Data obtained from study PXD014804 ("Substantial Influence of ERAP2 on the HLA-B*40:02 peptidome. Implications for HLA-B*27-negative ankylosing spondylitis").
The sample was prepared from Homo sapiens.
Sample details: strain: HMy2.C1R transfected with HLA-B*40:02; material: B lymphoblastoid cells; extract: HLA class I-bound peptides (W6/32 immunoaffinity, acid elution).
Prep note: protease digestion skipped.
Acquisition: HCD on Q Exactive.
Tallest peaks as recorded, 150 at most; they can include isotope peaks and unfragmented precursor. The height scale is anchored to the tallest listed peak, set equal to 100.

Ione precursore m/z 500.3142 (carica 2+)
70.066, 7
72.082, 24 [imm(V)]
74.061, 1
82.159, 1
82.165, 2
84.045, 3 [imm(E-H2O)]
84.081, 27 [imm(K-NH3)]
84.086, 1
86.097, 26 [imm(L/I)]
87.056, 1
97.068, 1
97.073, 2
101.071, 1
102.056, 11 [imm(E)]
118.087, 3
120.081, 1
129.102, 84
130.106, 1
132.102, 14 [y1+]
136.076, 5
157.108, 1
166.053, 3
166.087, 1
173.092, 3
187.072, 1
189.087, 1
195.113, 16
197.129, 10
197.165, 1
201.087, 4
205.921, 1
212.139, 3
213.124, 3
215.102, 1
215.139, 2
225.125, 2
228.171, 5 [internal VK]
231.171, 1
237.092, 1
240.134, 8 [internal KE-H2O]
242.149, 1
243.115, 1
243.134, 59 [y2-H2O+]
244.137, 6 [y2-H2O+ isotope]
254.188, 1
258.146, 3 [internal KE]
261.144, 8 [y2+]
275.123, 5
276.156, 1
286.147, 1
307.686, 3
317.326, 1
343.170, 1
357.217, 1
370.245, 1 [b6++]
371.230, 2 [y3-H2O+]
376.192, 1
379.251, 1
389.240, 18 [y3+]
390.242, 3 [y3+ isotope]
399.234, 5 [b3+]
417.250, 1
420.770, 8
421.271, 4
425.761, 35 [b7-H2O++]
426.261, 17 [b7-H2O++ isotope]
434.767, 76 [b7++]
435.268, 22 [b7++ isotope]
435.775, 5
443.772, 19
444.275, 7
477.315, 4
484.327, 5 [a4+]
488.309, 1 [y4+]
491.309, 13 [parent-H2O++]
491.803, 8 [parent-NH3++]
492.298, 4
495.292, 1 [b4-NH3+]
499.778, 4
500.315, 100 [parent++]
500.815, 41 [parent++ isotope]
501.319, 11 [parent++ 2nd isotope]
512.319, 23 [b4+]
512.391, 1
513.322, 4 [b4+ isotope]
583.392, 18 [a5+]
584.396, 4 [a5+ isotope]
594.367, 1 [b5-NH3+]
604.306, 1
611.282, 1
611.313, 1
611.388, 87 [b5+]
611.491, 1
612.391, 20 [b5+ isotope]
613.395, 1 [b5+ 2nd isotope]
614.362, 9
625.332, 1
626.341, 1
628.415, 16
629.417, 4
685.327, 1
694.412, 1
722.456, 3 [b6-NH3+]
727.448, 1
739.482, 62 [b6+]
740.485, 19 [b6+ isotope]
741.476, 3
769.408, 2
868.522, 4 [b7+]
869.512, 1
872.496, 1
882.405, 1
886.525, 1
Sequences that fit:
#1 REILVKEL: 0.98
PTMs: none
Elemental formula: C45H82N12O13
Precursor error: +1.4 ppm
Share of listed intensity explained: 73%
Backbone bonds with an ion: 5 of 7
Protein: Interferon regulatory factor 4 (IRF4, Q15306)
Position in protein: 259-266
Taxon: Homo sapiens
Neutral mass: 998.614 Da
Stretches of unproven order: R1-I3